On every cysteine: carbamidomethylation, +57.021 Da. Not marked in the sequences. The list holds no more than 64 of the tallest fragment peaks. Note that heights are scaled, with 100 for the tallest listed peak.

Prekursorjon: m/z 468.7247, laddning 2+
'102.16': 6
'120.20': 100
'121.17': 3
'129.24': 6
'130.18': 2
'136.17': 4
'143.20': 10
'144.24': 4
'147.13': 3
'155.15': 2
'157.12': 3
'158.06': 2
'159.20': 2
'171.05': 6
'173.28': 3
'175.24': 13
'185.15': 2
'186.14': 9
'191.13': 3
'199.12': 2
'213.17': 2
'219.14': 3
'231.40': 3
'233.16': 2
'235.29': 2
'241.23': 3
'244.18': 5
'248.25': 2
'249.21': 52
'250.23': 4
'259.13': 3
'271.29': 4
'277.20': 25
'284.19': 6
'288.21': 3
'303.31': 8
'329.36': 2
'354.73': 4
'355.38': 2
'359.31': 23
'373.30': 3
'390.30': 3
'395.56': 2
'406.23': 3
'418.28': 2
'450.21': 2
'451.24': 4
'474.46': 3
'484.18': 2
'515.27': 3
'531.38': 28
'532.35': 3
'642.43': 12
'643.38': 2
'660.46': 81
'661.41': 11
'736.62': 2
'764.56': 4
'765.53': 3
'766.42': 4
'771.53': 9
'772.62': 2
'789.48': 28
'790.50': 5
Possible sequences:
1. FEEGDALR (confidence 0.99)
Modified residues: none
Precursor error: -0.0 ppm
Bond coverage: 6 of 7
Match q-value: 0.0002
Neutral mass: 935.435 Da
Order not fixed by the main ion series: G4-D5
Fragment assignments:
'102.16': 6 "n/a"
'120.20': 100 "n/a"
'121.17': 3 "n/a"
'129.24': 6 "n/a"
'130.18': 2 "n/a"
'136.17': 4 "n/a"
'143.20': 10 "n/a"
'144.24': 4 "n/a"
'147.13': 3 "n/a"
'155.15': 2 "n/a"
'157.12': 3 "n/a"
'158.06': 2 "n/a"
'159.20': 2 "n/a"
'171.05': 6 "n/a"
'173.28': 3 "n/a"
'175.24': 13 "y1"
'185.15': 2 "n/a"
'186.14': 9 "n/a"
'191.13': 3 "n/a"
'199.12': 2 "n/a"
'213.17': 2 "n/a"
'219.14': 3 "n/a"
'231.40': 3 "n/a"
'233.16': 2 "n/a"
'235.29': 2 "n/a"
'241.23': 3 "n/a"
'244.18': 5 "n/a"
'248.25': 2 "n/a"
'249.21': 52 "a2"
'250.23': 4 "n/a"
'259.13': 3 "b2-H2O"
'271.29': 4 "y2-NH3"
'277.20': 25 "b2"
'284.19': 6 "n/a"
'288.21': 3 "y2"
'303.31': 8 "n/a"
'329.36': 2 "n/a"
'354.73': 4 "n/a"
'355.38': 2 "n/a"
'359.31': 23 "y3"
'373.30': 3 "n/a"
'390.30': 3 "n/a"
'395.56': 2 "n/a"
'406.23': 3 "b3"
'418.28': 2 "n/a"
'450.21': 2 "n/a"
'451.24': 4 "n/a"
'474.46': 3 "n/a"
'484.18': 2 "n/a"
'515.27': 3 "n/a"
'531.38': 28 "y5"
'532.35': 3 "y5 isotope"
'642.43': 12 "y6-H2O"
'643.38': 2 "n/a"
'660.46': 81 "y6"
'661.41': 11 "y6 isotope"
'736.62': 2 "n/a"
'764.56': 4 "n/a"
'765.53': 3 "n/a"
'766.42': 4 "n/a"
'771.53': 9 "y7-H2O"
'772.62': 2 "y7-H2O isotope"
'789.48': 28 "y7"
'790.50': 5 "y7 isotope"

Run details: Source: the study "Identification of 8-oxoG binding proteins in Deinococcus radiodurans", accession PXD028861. The sample was prepared from Deinococcus radiodurans R1 = ATCC 13939 = DSM 20539. Sample details: strain: R1 (ATCC 13939); material: whole-cell lysate; genotype: wild type; treatment: 8-oxoG-modified RNA bait; medium: TGY; time: harvested at OD600 0.8; extract: RNA affinity pull-down eluate. The peptides come from proteins digested with trypsin. Fragmented using HCD. Fragment m/z values are accurate only to about 0.5.